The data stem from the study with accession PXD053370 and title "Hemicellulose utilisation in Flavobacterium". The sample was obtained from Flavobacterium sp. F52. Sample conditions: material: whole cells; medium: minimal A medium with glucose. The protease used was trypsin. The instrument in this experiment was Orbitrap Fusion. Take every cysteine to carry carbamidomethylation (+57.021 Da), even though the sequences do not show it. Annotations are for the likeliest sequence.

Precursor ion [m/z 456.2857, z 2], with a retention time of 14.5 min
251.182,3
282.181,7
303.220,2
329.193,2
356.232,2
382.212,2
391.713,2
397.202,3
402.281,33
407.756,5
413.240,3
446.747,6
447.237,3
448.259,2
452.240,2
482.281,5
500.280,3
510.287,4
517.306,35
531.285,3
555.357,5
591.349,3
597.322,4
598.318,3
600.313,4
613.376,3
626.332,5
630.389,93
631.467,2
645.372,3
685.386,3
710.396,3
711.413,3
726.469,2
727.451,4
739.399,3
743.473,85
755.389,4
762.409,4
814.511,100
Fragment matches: y2 +KR 303.220 | y3 +V 402.281 | y4 +D 517.306 | y5 +I 630.389 | y6 +I 743.473 | y7 +A 814.511 | y7++ 407.756 | b3 +PAI 282.181 | b5 +ID 510.287 | y4-NH3 500.280 | y5-NH3 613.376 | b6-H2O 591.349 | internal AIID 413.240
Peptide call: PAIIDVKR
Chance of being right: 99%
Calculated mass: 910.5600 Da
Mass error: -3.5 ppm
Share of listed intensity explained: 81%
Protein: Signal recognition particle protein (ffh, A0A444VSZ6)
Measured neutral mass: 910.557 Da
Order taken from the database: K7-R8